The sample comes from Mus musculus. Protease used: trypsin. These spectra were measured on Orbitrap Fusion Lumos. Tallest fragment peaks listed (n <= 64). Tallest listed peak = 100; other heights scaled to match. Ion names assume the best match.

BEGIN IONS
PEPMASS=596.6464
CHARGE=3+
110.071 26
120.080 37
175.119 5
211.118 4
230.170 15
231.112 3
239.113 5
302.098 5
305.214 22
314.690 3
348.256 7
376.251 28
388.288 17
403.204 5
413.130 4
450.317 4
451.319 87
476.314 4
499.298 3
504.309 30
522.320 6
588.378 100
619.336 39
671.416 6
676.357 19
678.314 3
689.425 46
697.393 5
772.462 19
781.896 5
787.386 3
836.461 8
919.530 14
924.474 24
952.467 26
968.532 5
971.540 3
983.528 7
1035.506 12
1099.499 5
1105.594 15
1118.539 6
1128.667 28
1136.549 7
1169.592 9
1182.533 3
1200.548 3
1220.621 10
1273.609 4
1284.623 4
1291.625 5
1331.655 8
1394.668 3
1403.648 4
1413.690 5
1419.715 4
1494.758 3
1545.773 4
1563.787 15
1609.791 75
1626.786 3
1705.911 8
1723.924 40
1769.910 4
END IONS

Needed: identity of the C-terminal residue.
K, that is, lysine.

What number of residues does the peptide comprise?
10 residues in total.

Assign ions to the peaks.
y2	588.378
y1	451.319
y3	689.425
b3	619.336
immonium F	120.080
b2	504.309
b1	376.251
immonium H	110.071
b6	952.467
a6	924.474
whole tag	305.214
b4	676.357
y4-CH4SO	772.462
y7-CH4SO	1105.594
y5-CH4SO	919.530
b7-CH4SO	1035.506
y8-CH4SO	1220.621
y7	1169.592
y4	836.461
b8-CH4SO	1136.549
y5	983.528
a1	348.256
y3-H2O	671.416
internal-N[Deamidated]GE	302.098
internal-TH	239.113
b7	1099.499
a2	476.314
internal-TH-CO	211.118
b9-CH4SO	1273.609
y8	1284.623
b5-H2O	787.386
y9-H2O	1394.668
b8-H2O	1182.533
b8	1200.548

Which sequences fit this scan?
- [TMTpro]-AQN[Deamidated]GEFM[Oxidation]THK[TMTpro] - almost certain